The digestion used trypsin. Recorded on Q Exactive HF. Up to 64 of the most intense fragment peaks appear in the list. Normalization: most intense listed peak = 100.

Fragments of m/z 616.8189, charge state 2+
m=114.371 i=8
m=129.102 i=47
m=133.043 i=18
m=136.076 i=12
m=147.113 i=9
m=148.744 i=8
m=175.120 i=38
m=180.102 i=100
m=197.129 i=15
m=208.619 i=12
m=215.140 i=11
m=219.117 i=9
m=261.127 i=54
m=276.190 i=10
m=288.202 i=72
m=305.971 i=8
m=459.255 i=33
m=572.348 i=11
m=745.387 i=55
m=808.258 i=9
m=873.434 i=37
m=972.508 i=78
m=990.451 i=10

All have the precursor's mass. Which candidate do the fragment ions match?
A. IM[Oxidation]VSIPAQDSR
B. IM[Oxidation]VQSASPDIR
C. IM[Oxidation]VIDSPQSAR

B, i.e. IM[Oxidation]VQSASPDIR. Series b and y, matched ions: 4 for A, 6 for B and 4 for C.

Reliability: 0.99
Interpreted peaks:
175.120 → y1
288.202 → y2
745.387 → y7
873.434 → y8
972.508 → y9
261.127 → b2
197.129 → b2-CH4SO